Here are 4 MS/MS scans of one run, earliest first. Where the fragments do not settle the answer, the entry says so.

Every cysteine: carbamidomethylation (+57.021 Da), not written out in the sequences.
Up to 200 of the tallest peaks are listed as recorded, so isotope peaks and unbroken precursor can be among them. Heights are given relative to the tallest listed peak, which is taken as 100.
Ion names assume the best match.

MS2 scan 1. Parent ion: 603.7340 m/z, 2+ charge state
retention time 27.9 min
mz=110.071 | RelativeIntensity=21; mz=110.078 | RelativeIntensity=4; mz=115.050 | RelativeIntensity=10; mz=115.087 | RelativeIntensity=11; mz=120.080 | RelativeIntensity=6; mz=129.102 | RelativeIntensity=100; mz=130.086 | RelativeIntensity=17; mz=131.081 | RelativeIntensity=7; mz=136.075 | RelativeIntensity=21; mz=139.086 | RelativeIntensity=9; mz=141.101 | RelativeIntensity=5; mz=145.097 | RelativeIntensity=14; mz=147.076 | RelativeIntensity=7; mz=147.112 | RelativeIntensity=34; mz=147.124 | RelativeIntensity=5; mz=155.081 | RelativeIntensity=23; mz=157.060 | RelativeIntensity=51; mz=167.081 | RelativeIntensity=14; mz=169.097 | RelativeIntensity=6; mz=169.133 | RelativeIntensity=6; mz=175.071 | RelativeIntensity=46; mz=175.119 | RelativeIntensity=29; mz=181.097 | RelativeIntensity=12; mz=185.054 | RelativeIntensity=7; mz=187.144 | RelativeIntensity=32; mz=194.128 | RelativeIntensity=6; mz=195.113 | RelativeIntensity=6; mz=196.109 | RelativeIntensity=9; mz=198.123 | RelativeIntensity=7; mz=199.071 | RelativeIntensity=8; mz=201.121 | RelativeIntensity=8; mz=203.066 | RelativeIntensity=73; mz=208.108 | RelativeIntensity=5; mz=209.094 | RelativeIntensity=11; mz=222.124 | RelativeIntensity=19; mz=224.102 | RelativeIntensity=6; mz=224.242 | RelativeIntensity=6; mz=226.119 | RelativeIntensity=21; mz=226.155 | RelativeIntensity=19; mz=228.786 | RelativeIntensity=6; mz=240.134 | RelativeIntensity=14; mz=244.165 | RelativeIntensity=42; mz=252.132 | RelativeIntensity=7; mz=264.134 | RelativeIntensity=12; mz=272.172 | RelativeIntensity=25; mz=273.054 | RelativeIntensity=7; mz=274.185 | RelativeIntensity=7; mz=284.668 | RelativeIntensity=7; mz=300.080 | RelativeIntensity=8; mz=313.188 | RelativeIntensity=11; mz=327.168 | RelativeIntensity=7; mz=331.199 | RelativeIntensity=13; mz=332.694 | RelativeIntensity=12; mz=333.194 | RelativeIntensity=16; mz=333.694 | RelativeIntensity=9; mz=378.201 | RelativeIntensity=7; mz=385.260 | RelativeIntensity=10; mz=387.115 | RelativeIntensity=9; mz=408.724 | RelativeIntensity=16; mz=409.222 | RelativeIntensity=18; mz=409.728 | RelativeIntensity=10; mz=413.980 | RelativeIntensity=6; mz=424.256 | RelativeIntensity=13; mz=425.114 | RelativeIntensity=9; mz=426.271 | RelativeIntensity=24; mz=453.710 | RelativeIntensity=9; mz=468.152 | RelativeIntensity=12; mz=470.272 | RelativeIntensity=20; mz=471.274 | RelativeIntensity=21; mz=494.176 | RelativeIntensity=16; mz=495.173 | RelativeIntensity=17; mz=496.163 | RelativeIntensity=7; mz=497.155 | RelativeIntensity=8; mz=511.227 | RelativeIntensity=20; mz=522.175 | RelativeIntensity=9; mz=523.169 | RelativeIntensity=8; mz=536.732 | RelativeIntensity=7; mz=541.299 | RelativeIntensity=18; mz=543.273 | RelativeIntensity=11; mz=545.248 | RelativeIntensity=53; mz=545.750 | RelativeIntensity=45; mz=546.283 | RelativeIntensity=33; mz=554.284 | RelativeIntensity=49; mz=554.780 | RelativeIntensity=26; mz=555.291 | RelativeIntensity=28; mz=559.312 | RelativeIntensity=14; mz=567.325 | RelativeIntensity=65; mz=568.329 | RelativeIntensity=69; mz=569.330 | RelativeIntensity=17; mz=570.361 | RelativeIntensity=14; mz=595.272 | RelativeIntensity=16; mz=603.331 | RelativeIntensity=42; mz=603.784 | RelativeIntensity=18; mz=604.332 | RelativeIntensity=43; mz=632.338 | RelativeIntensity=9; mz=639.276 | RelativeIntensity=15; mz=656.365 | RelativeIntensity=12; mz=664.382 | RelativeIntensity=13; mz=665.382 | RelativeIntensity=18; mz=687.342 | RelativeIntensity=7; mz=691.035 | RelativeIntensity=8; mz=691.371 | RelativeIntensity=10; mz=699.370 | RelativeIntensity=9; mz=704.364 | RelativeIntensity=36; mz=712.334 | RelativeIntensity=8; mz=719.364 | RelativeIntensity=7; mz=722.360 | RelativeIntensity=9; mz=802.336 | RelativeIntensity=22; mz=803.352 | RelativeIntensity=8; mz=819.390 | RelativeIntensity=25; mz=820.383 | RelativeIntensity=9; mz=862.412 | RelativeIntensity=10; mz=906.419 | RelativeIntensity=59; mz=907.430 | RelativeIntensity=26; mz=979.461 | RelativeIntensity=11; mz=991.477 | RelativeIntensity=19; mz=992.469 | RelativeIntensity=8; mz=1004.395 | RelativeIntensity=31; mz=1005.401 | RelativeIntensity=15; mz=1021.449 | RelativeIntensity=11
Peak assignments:
m/z 147.112: y1 +K
m/z 244.165: y2 +P
m/z 639.276: y5 +DLS(+79.97)
m/z 802.336: y6 +Y
m/z 1004.395: y8 +SD
m/z 203.066: b2 +SD
m/z 129.102: y1-H2O
m/z 130.086: y1-NH3
m/z 226.155: y2-H2O
m/z 313.188: y3-H3PO4
m/z 426.271: y4-H3PO4
m/z 541.299: y5-H3PO4
m/z 704.364: y6-H3PO4
m/z 819.390: y7-H3PO4
m/z 906.419: y8-H3PO4
m/z 453.710: y8-H3PO4 2+
m/z 1021.449: y9-H3PO4
m/z 511.227: y9-H3PO4 2+
m/z 185.054: b2-H2O
m/z 387.115: b4-H2O
m/z 175.071: a2
m/z 136.075: Imm-Y
m/z 907.430: y8-H3PO4 M+1
m/z 1005.401: y8 M+1
Leading candidate: SDSDYDLS(+79.97)PK
ID confidence: 99%
PTMs: phosphorylation on S8
Calculated mass: 1205.4489 Da
Explained intensity: 32%
Observed mass: 1205.453 Da
Order taken from the database: S1-D2, S3-D4, D6-S8

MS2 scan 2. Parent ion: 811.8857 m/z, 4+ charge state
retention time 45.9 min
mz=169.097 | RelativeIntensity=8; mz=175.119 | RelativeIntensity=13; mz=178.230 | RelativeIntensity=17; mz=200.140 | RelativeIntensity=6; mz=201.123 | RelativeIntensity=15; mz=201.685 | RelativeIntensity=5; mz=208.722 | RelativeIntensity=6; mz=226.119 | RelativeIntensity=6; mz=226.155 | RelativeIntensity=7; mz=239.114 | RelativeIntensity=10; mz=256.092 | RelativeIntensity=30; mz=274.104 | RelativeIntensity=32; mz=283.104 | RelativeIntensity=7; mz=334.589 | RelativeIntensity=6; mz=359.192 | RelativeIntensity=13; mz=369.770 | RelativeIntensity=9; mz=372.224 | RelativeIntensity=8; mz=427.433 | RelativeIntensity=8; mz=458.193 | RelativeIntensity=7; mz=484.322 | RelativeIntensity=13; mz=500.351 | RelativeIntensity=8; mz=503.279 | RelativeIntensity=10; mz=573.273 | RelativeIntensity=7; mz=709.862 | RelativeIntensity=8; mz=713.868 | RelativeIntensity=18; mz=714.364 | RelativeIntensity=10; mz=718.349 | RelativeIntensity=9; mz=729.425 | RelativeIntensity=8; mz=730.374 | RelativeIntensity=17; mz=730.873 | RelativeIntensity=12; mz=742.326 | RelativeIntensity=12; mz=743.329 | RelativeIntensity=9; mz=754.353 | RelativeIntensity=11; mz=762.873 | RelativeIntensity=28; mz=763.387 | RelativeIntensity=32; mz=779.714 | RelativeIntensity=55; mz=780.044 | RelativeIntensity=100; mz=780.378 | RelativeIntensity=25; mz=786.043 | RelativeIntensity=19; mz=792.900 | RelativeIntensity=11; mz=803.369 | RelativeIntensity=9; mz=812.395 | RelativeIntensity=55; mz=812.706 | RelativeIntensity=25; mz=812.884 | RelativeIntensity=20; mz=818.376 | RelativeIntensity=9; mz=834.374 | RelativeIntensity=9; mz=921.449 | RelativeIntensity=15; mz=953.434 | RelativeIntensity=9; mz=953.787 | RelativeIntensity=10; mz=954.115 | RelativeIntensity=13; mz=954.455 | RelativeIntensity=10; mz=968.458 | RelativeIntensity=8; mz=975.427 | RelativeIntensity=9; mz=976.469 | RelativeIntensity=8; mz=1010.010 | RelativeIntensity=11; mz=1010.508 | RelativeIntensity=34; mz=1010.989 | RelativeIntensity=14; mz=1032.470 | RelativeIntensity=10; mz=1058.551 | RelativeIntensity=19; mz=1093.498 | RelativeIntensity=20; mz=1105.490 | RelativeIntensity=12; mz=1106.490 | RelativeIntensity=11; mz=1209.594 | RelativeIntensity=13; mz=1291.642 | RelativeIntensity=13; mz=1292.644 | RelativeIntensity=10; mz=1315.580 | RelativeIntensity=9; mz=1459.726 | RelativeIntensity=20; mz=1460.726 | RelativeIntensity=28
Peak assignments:
m/z 175.119: y1 +R
m/z 500.351: y4 +VII
m/z 729.425: y6 +ND
m/z 1291.642: y12
m/z 1459.726: y14 +PA
m/z 730.374: y14 2+
m/z 1010.010: y19 2+
m/z 1093.498: y20 2+ +S(+79.97)
m/z 953.434: y27 3+
m/z 274.104: b3 +ASD
m/z 1315.580: b26 2+
m/z 256.092: b3-H2O
m/z 226.119: internal-PAG
m/z 730.873: y14 2+ M+1
m/z 1292.644: y12 M+1
m/z 1460.726: y14 M+1
Leading candidate: ASDIPSSDAKSS(+79.97)PPVEHPAGTSTTDNDVIIR
ID confidence: 60%
Alternative assignments: ASDIPS(+79.97)SDAKSSPPVEHPAGTSTTDNDVIIR (10%); ASDIPSSDAKS(+79.97)SPPVEHPAGTSTTDNDVIIR (10%); ASDIPSS(+79.97)DAKSSPPVEHPAGTSTTDNDVIIR (10%)
Observed mass: 3243.514 Da

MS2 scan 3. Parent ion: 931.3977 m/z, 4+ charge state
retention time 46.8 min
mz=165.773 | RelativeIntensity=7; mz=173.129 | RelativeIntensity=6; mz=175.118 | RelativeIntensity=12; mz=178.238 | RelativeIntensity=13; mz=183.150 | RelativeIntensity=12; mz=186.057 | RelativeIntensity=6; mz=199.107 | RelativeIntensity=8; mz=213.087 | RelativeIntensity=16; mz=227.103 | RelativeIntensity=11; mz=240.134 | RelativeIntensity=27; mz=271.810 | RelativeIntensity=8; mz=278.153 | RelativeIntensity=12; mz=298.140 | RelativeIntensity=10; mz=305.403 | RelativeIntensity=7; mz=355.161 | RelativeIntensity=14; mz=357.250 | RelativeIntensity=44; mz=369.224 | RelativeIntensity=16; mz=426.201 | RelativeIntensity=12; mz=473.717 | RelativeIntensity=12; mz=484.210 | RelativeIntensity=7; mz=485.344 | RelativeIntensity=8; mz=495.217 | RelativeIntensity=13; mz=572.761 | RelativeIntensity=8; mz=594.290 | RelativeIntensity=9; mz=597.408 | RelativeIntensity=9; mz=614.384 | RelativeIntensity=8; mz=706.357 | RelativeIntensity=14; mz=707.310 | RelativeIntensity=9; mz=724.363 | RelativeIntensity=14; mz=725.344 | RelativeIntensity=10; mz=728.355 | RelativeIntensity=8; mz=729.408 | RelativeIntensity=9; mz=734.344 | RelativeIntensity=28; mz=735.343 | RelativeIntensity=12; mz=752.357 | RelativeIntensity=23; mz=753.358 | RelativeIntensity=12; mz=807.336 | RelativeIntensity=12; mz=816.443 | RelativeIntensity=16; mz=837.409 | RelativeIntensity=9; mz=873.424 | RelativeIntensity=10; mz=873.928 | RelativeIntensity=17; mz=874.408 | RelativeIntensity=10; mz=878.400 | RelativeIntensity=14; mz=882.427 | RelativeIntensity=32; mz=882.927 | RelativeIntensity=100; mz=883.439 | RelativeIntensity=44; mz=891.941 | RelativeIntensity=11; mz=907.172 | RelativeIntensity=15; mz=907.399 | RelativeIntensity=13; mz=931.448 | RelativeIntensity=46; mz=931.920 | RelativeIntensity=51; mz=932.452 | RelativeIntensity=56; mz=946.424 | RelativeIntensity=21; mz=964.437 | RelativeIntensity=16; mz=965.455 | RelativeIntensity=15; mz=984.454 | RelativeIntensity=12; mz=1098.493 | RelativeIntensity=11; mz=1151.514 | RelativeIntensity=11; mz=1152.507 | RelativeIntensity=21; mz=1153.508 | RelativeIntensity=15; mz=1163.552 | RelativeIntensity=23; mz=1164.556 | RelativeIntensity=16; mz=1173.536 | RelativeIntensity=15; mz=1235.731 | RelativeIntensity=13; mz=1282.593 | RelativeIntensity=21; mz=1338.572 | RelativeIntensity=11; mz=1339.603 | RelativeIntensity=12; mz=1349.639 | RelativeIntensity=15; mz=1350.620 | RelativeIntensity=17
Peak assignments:
m/z 357.250: y3 +PLK
m/z 485.344: y4 +K
m/z 614.384: y5 +E
m/z 729.408: y6 +D
m/z 816.443: y7 +S
m/z 752.357: b6
m/z 964.437: b8 +PD
m/z 1163.552: y10-H3PO4
m/z 1349.639: y12-H3PO4
m/z 240.134: b2-H2O
m/z 484.210: b4-H2O
m/z 734.344: b6-H2O
m/z 946.424: b8-H2O
m/z 473.717: b8-H2O 2+
m/z 965.455: b17-H3PO4 2+
m/z 724.363: a6
m/z 495.217: internal-EDLH
m/z 735.343: b6-H2O M+1
m/z 753.358: b6 M+1
m/z 1164.556: y10-H3PO4 M+1
Leading candidate: EKEDLHPDPEVQS(+79.97)AKDETFGEYS(+79.97)DSDEKPLK
ID confidence: 60%
Alternative assignments: EKEDLHPDPEVQSAKDET(+79.97)FGEYS(+79.97)DSDEKPLK (20%)
Observed mass: 3721.562 Da

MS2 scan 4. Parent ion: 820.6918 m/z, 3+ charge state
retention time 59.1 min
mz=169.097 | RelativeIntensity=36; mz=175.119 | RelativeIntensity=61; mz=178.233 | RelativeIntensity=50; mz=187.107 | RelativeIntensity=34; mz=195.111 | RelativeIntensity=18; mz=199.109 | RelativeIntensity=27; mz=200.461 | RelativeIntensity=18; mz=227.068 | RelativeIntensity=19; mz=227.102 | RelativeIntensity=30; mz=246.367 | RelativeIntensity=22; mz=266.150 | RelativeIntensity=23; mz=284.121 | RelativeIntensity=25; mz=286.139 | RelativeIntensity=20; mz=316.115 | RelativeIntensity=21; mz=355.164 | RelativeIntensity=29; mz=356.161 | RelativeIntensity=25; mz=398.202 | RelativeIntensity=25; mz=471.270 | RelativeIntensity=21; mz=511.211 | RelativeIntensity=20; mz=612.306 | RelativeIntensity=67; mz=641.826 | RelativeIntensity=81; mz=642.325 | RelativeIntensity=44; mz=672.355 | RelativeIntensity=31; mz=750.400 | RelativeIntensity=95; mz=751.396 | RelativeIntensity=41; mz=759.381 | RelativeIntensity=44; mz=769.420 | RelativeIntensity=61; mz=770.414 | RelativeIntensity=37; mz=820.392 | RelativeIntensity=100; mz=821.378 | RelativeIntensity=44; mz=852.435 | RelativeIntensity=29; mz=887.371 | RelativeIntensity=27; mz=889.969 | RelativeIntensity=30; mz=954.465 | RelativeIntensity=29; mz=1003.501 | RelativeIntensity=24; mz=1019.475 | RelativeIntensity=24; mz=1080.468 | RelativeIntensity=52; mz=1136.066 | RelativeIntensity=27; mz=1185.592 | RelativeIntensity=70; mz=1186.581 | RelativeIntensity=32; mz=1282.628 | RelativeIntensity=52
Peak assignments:
m/z 175.119: y1 +R
m/z 612.306: y6
m/z 759.381: y7 +F
m/z 1185.592: y11
m/z 641.826: y12 2+ +P
m/z 266.150: internal-APP
m/z 642.325: y12 2+ M+1
Leading candidate: ARSTGS(+79.97)AS(+79.97)TAGAPPSELFPGPGER
ID confidence: 10%
Alternative assignments: ARS(+79.97)TGS(+79.97)ASTAGAPPSELFPGPGER (10%); ARS(+79.97)TGSAS(+79.97)TAGAPPSELFPGPGER (10%); ARSTGS(+79.97)AST(+79.97)AGAPPSELFPGPGER (5%)
Observed mass: 2459.054 Da

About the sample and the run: The material is from Mus musculus. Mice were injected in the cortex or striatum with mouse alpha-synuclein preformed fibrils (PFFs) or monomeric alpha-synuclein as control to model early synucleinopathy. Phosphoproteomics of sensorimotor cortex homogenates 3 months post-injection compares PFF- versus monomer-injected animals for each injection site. Recorded for this sample: strain: C57; material: sensorimotor cortex homogenate; treatment: alpha-synuclein preformed fibrils; time: 3 months post-injection; extract: phosphopeptide enrichment (PolyMAC). The proteins had been digested by trypsin. MS instrument: Orbitrap Fusion Lumos | fragmentation: HCD.